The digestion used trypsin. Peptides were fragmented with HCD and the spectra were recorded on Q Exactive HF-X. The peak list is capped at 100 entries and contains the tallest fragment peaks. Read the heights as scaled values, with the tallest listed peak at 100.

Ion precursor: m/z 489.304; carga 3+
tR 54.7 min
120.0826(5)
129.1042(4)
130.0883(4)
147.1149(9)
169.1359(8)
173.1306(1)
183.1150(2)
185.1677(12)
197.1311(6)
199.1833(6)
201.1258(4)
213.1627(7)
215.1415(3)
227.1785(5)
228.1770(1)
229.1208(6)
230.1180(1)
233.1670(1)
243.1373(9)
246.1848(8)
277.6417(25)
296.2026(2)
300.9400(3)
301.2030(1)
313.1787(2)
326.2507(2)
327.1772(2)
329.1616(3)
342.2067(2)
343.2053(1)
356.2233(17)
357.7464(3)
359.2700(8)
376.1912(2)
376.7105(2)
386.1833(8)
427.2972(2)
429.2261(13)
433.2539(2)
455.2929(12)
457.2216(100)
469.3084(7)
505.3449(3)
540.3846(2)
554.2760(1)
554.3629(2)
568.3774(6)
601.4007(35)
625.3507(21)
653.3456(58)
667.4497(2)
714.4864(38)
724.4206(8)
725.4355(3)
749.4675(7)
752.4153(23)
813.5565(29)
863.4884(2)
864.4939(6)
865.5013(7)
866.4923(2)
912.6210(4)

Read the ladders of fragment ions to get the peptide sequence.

Precursor neutral mass is 1464.890 Da (m/z 489.304, charge state 3+).

y ladder (C-terminus first), start = water + proton (19.018):
y1 147.1149: +128.0971 = K
y2 246.1848: +99.0699 = V
y3 359.2700: +113.0852 = L/I
y5 601.4007: +242.1307 = perhaps E + L/I, or K + N (order unknown)
y6 714.4864: +113.0857 = L/I
y7 813.5565: +99.0701 = V
y8 912.6210: +99.0645 = V
Last y ion to whole peptide (MH+): 553.28 = an unresolved gap

The b series is read from the N-terminus and starts from a proton (1.007):
b 329.1616: +328.1543 = an unresolved gap
b 386.1833: +57.0217 = G
b 457.2216: +71.0383 = A
b 554.2760: +97.0544 = P
b 653.3456: +99.0696 = V
b 752.4153: +99.0697 = V
b 865.5013: +113.0860 = L/I

That gives {328.1543}GAPVVL{242.1307}LVK; these steps do not settle the rest. L stands for leucine or isoleucine, which have the same mass.

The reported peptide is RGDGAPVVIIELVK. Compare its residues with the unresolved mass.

RGD accounts for the 328.1543 gap (calc. 328.150).
IE accounts for the 242.1307 gap (calc. 242.127).
Its calculated mass is 1464.866 Da, and the precursor gives 1464.890.

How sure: very high
Annotated peaks: 147.1149 (y1) | 246.1848 (y2) | 359.2700 (y3) | 601.4007 (y5) | 301.2030 (y5^2) | 714.4864 (y6) | 357.7464 (y6^2) | 813.5565 (y7) | 912.6210 (y8) | 505.3449 (y9^2) | 329.1616 (b3) | 386.1833 (b4) | 457.2216 (b5) | 554.2760 (b6) | 277.6417 (b6^2) | 653.3456 (b7) | 327.1772 (b7^2) | 752.4153 (b8) | 376.7105 (b8^2) | 865.5013 (b9) | 433.2539 (b9^2) | 129.1042 (y1-18) | 130.0883 (y1-17) | 429.2261 (a5) | 625.3507 (a7) | 724.4206 (a8) | 169.1359 (int. PV-28) | 185.1677 (int. VI-28) | 197.1311 (int. PV) | 199.1833 (int. II-28) | 213.1627 (int. VI) | 215.1415 (int. IE-28) | 227.1785 (int. II) | 243.1373 (int. IE) | 296.2026 (int. PVV) | 326.2507 (int. VII) | 342.2067 (int. ELV) | 356.2233 (int. IIE) | 455.2929 (int. VIIE) | 469.3084 (int. IIEL)